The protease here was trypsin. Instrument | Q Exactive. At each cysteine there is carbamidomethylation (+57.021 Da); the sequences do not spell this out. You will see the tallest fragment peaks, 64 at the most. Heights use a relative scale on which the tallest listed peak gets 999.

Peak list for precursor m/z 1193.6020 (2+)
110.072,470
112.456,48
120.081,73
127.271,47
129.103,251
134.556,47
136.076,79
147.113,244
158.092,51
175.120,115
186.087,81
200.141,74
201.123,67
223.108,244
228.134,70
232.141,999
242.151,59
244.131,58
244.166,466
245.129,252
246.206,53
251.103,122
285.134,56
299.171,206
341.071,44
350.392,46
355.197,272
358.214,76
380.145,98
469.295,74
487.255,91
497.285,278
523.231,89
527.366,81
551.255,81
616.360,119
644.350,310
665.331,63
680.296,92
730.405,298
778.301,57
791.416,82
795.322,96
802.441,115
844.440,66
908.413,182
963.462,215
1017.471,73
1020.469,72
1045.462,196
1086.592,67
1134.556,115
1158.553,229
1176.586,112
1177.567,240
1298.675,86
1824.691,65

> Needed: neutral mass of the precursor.
2385.189 Da; that is (m/z − 1.00728) times 2.

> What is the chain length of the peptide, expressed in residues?
Residues: 21.

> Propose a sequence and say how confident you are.
NAIEHDDIHIVAVNDPFIEPK [high, 99%]

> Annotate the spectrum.
147.113 y1 +K, 244.166 y2 +P, 730.405 y6, 186.087 b2 +NA, 299.171 b3 +I, 680.296 b6 +EHD, 795.322 b7 +D, 908.413 b8 +I, 1045.462 b9 +H, 1158.553 b10 +I, 129.103 y1-18, 355.197 y3-18, 778.301 b7-17, 158.092 a2, 1017.471 a9, 358.214 int PFI, 487.255 int PFIE, 110.072 imm H, 120.081 imm F

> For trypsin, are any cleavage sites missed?
Zero.

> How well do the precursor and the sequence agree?
From the calculated m/z, 1193.6055, an error of -2.9 ppm follows.